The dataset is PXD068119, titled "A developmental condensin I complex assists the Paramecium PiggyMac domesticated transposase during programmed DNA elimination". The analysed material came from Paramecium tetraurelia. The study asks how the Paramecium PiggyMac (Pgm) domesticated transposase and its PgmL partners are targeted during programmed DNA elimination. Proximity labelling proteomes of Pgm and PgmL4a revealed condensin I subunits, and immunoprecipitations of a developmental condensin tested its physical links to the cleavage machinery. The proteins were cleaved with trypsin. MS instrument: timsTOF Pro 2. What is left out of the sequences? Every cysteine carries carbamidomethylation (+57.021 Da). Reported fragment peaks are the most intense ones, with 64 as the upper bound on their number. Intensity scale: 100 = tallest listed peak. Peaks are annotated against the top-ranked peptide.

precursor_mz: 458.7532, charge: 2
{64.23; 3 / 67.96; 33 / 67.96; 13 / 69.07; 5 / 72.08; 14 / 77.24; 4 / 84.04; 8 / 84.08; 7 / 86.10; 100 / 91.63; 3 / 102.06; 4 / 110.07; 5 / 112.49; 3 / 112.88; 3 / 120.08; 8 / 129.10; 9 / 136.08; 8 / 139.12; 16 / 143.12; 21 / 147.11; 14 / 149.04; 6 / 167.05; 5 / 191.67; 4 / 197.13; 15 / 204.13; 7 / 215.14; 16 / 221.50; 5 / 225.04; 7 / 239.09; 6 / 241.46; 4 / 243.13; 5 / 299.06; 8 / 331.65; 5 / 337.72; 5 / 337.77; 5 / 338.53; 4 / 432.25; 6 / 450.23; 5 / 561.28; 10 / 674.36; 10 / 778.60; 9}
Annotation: 86.10 (L/I immonium), 215.14 (a2), 147.11 (y1), 674.36 (y6), 561.28 (y5), 129.10 (y1-H2O), 84.04 (E-H2O immonium), 204.13 (y2), 84.08 (K-NH3 immonium), 432.25 (y4), 450.23 (precursor-NH3^2), 243.13 (b2), 102.06 (a1)
Best match: EILEDLGK
How sure: 0.98
Runners-up: none
Molecular formula: C40H69N9O15
Theoretical neutral mass: 915.4913 Da
Error: +0.6 ppm
Share of listed intensity explained: 47%
Cleavages seen: 5 of 7
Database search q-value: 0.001
From protein: Myb-like domain-containing protein (GSPATT00014237001, A0D8A3)
Organism: Paramecium tetraurelia
Observed mass: 915.492 Da
Stretches of unproven order: E1-I2, D5-L6